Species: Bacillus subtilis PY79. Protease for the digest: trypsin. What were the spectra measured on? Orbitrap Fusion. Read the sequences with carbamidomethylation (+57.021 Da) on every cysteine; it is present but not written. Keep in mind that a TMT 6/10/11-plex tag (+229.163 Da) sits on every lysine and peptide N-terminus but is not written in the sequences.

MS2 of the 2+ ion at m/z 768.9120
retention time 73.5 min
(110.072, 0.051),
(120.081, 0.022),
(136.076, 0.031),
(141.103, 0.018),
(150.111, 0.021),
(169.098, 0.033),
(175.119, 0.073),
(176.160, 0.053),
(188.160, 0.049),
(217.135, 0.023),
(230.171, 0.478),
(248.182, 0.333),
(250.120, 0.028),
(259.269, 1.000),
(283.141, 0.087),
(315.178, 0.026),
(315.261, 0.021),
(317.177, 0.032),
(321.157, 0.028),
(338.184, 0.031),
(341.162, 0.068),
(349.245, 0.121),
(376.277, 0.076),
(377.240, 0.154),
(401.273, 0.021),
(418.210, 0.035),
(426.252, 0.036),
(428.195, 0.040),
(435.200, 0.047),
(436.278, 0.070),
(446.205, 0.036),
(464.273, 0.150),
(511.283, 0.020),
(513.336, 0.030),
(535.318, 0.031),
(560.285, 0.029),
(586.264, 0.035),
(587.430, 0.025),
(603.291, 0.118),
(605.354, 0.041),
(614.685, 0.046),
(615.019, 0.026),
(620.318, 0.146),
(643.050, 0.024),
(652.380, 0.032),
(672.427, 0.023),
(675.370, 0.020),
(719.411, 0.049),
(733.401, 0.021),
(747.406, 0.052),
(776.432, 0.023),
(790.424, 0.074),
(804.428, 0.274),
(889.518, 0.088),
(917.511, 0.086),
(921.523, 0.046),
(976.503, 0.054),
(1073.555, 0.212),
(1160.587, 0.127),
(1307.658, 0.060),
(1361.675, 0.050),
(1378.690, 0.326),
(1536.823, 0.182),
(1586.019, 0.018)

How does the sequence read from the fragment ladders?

The neutral mass calculated from the precursor m/z 768.9120 and charge 2+ is 1535.809 Da.

y ladder from the C-terminus, baseline water + proton = 19.018:
y1 175.119: +156.101 = R
y2 338.184: +163.065 = Y
y? 620.318: +282.134 = a gap, left open
y? 733.401: +113.083 = L/I
y? 790.424: +57.023 = G
y? 976.503: +186.079 = W
y? 1073.555: +97.052 = P
y? 1160.587: +87.032 = S
Last y ion to whole peptide (MH+): 376.23 = F with the terminal +229.16

Start at 1.007 (a proton) and follow the b series from the N-terminus:
b1 377.240: +376.233 = F with the terminal +229.16
b2 464.273: +87.033 = S
b4 747.406: +283.133 = a gap that could be P + W
b5 804.428: +57.022 = G
b6 917.511: +113.083 = L/I

These singly charged ions give only part of the sequence: FSPWGL<gap 282.134>YR. Any L could be I.

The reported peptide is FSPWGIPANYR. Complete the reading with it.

PAN accounts for the 282.134 gap (calc. 282.133).
Whole peptide: calculated 1535.809 Da, measured 1535.809.

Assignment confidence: 0.99
Assigned peaks: 120.081 immonium F, 136.076 immonium Y, 175.119 y1, 230.171 intact tag, 283.141 int PAN, 321.157 y2-NH3, 338.184 y2, 341.162 int PWG, 349.245 a1, 377.240 b1, 428.195 int SPWG, 435.200 y3-NH3, 436.278 a2, 446.205 int PANY, 464.273 b2, 603.291 y5-NH3, 620.318 y5, 719.411 a4, 733.401 y6, 747.406 b4, 776.432 a5, 790.424 y7, 804.428 b5, 889.518 a6, 917.511 b6, 976.503 y8, 1073.555 y9, 1160.587 y10, 1536.823 prec